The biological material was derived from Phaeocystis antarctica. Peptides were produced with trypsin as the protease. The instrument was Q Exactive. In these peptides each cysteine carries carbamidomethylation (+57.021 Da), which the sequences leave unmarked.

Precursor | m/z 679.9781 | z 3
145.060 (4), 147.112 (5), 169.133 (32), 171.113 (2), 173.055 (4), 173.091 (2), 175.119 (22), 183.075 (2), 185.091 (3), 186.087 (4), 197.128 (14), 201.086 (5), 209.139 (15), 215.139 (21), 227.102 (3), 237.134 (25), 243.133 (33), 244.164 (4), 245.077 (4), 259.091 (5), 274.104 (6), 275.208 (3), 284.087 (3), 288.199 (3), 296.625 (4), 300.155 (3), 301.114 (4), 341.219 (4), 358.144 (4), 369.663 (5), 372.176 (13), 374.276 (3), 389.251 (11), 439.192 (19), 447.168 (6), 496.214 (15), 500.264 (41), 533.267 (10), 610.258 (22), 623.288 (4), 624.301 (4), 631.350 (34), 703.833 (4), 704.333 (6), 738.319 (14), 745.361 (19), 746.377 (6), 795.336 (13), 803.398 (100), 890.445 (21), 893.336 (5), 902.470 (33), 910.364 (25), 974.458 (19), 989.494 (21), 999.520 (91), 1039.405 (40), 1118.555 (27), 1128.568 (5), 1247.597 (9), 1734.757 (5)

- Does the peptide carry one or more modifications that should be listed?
  No, there is none to report.

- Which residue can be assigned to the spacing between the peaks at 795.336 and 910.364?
  A difference of 115.028 is observed; it matches aspartate (D), residue mass 115.027.

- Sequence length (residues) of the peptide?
  19 residues.

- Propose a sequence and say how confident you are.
  HVSDGNQGDEPVGDNQTIR
Confidence in the match: 0.99
Also possible: none in contention

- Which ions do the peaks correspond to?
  [(803.398, "y7"), (999.520, "y9"), (500.264, "y9++"), (1039.405, "b10"), (631.350, "y5"), (902.470, "y8"), (169.133, "int. PV-CO"), (237.134, "b2"), (910.364, "b9"), (610.258, "b6"), (175.119, "y1"), (215.139, "int. TI"), (439.192, "b4"), (209.139, "a2"), (496.214, "b5"), (197.128, "int. PV"), (738.319, "b7"), (795.336, "b8"), (389.251, "y3"), (746.377, "y6"), (447.168, "b9-NH3++"), (1128.568, "y10"), (369.663, "b7++"), (893.336, "b9-NH3"), (173.055, "int. DG"), (301.114, "int. QGD"), (145.060, "int. DG-CO"), (186.087, "int. QG"), (245.077, "int. DE"), (296.625, "b6-H2O++"), (288.199, "y2"), (227.102, "int. EP")]
Probably co-isolated: IEEVEEEEVKK (2+, m/z 680.84): y1 147.112, b2 243.133, y2 275.208, b3 372.176, y3 374.276, y7 890.445, y9 1118.555, y10 1247.597